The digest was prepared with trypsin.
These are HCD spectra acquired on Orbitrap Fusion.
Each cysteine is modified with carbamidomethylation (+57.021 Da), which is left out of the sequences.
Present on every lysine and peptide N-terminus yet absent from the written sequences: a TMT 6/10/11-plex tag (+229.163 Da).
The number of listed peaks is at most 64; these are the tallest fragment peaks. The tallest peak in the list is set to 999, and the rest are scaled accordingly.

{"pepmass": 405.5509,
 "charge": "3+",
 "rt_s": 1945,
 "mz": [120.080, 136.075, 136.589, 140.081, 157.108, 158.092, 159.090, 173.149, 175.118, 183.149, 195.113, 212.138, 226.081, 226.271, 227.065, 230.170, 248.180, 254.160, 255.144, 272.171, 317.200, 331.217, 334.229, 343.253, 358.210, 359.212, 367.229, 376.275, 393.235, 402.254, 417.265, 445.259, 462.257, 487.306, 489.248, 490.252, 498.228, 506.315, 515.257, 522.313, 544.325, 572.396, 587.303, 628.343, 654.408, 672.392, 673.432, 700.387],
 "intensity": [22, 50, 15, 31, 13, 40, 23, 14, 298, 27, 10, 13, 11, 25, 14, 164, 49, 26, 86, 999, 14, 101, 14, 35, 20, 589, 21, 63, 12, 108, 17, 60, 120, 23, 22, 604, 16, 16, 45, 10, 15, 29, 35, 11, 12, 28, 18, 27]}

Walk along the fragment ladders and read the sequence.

Converting the precursor at m/z 405.5509 (3+) to neutral mass gives 1213.631 Da.

Beginning at water plus a proton (19.018), read the y ions from the C-terminus:
y1 175.118: +156.100 = R
y2 272.171: +97.053 = P
y4 515.257: +243.086 = a gap that may be D + Q, or E + N, or G + W (this step gives no order)
y5 628.343: +113.086 = L/I
Subtracting the last y ion from MH+: 586.30 = an open gap

b series | from N-terminus | start H+ (1.007):
b1 359.212: +358.205 = E with the terminal +229.16
b2 490.252: +131.040 = M
b3 587.303: +97.051 = P
b4 700.387: +113.084 = L/I

Putting the steps together: EMPL<243.086>PR. This is not a full sequence. Leu and Ile weigh the same, so both are written L.

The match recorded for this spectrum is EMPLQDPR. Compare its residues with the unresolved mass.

QD accounts for the 243.086 gap (calc. 243.086).
Total: 1213.633 Da calculated, 1213.631 Da from the precursor.

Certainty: very strong, 99%
Fragment matches: y2++ (136.589), y1-H2O (157.108), y1-NH3 (158.092), y1 (175.118), tag ion (230.170), y2-H2O (254.160), y2-NH3 (255.144), y2 (272.171), a1 (331.217), b1 (359.212), a2 (462.257), b2 (490.252), y4-NH3 (498.228), y4 (515.257), b3 (587.303), y5 (628.343), a4 (672.392), b4 (700.387)